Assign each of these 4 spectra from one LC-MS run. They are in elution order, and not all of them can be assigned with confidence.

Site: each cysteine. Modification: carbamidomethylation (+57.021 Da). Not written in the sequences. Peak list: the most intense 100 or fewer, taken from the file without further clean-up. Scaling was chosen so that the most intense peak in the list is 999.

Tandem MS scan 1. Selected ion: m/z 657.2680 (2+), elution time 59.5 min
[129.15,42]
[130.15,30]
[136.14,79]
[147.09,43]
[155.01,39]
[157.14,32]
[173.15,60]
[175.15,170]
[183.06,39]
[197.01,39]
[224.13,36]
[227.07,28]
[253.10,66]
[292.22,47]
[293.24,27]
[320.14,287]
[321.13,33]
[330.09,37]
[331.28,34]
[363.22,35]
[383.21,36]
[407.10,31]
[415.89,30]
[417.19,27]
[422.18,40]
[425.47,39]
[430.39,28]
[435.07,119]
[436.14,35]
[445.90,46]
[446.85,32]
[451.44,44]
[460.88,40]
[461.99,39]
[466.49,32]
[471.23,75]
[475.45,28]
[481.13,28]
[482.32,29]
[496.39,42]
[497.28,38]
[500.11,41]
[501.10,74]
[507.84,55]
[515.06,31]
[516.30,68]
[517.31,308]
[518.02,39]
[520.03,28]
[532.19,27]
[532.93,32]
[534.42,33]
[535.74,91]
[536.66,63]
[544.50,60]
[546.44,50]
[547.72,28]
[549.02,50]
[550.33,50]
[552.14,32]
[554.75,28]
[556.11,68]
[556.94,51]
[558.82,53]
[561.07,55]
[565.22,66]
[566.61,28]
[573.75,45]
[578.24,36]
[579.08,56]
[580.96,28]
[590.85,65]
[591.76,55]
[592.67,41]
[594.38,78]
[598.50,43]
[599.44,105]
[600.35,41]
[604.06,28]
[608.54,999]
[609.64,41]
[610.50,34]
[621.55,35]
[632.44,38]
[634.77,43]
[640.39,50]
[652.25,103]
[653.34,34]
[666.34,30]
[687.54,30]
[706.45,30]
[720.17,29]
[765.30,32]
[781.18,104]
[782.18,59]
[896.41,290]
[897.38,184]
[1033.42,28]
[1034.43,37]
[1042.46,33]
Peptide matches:
#1 S(ph)IHDESNFER (almost certain, 98%)
Protein match: Coenzyme A biosynthesis protein 3 (CAB3, P36076); Organism: Saccharomyces cerevisiae
Peak annotations: 175.15 y1, 565.22 y4, 652.25 y5, 781.18 y6, 896.41 y7, 1033.42 y8, 517.31 y8^2+, 183.06 b2-H3PO4, 320.14 b3-H3PO4, 435.07 b4-H3PO4, 515.06 b4-H2O, 765.30 b7-H3PO4, 253.10 a2, 608.54 precursor-H3PO4^2+, 436.14 b4-H3PO4 M+1, 653.34 y5 M+1, 782.18 y6 M+1, 897.38 y7 M+1

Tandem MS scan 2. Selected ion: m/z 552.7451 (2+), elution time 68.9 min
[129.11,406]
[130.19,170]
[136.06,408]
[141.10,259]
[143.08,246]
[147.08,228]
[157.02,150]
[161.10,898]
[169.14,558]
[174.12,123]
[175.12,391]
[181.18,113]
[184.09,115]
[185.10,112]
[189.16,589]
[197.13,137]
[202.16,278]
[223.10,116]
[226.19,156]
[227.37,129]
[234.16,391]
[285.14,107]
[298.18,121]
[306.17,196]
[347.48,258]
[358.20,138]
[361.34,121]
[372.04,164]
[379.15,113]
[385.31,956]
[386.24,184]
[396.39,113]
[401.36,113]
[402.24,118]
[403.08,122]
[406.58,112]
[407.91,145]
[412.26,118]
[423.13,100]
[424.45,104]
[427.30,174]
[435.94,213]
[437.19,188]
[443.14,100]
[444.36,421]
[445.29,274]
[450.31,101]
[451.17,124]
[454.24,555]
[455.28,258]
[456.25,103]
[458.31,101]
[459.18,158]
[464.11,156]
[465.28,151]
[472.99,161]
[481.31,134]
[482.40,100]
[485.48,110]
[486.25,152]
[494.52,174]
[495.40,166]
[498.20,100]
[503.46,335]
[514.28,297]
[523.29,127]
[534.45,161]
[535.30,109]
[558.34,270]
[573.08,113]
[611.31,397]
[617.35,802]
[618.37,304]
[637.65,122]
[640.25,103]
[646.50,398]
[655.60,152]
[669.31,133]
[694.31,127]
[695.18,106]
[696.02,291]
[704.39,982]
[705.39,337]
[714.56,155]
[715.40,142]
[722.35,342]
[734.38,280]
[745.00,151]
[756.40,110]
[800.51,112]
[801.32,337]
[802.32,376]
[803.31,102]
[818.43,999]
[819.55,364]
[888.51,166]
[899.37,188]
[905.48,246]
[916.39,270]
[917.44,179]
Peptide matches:
#1 TSNSYS(ph)PLR (more likely than not, 65%)
#2 other (less likely, 35%)
Peak annotations: 175.12 y1, 385.31 y3, 802.32 y6, 916.39 y7, 189.16 b2, 454.24 y4-H3PO4, 617.35 y5-H3PO4, 704.39 y6-H3PO4, 818.43 y7-H3PO4, 905.48 y8-H3PO4, 285.14 b3-H2O, 161.10 a2, 503.46 precursor-H3PO4^2+, 136.06 imm. Y, 386.24 y3 M+1, 618.37 y5-H3PO4 M+1, 705.39 y6-H3PO4 M+1, 803.31 y6 M+1, 819.55 y7-H3PO4 M+1, 917.44 y7 M+1

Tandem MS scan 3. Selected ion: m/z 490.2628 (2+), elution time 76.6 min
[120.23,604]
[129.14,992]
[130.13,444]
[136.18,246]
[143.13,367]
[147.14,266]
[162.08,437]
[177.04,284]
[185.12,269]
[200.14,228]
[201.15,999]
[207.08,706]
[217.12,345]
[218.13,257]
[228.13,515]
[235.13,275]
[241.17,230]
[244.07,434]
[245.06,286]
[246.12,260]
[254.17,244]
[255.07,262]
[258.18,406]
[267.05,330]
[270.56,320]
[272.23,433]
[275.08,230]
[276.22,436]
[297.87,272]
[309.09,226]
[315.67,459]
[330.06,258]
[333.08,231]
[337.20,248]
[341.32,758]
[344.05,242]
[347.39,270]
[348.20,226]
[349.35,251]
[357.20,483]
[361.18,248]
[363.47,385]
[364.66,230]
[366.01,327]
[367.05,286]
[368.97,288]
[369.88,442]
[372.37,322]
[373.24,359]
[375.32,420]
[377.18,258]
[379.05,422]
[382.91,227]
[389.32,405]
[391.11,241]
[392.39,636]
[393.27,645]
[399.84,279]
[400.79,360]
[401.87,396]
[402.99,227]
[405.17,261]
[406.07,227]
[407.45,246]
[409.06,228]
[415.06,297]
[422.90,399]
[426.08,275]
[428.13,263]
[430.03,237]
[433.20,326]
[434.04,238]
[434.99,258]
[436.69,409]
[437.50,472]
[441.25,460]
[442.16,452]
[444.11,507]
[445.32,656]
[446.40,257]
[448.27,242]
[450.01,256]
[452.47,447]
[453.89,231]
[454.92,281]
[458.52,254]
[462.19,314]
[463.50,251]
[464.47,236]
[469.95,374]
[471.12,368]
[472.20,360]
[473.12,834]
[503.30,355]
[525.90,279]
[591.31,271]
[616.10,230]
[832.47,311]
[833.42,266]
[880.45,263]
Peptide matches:
#1 FSEINIEK (highly likely, 90%)
Peak annotations: 147.14 y1, 276.22 y2, 389.32 y3, 503.30 y4, 373.24 y6^2+, 832.47 y7, 235.13 b2, 591.31 b5, 129.14 y1-H2O, 217.12 b2-H2O, 207.08 a2

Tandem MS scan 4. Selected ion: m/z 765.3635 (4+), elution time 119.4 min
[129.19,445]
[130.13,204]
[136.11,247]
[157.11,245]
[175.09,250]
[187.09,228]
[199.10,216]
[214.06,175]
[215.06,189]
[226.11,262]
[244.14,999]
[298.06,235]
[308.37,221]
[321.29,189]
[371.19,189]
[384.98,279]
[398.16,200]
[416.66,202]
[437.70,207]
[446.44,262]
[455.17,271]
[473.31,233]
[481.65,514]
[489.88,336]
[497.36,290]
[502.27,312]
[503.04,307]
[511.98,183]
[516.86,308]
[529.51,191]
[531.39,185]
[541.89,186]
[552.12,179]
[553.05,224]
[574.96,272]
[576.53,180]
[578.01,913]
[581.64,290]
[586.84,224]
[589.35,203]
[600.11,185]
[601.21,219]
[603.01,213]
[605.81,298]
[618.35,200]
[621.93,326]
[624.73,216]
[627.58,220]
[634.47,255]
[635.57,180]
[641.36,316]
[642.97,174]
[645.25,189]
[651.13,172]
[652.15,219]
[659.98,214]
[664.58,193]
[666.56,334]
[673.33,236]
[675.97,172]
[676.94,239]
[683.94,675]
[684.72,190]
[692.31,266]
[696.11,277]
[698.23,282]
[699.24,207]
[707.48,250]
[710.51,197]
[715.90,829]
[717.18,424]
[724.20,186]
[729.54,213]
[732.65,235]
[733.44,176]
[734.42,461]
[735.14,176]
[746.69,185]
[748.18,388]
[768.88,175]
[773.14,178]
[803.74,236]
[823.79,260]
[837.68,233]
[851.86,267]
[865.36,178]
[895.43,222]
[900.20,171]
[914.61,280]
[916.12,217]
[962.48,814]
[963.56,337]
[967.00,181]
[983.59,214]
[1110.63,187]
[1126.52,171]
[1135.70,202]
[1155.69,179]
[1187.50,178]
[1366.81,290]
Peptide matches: no confident match

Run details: The specimen is from Saccharomyces cerevisiae. The peptides come from proteins digested with trypsin. Instrument for these spectra: Orbitrap Fusion Lumos. Fragments were measured at unit resolution, so match them within 0.5 m/z.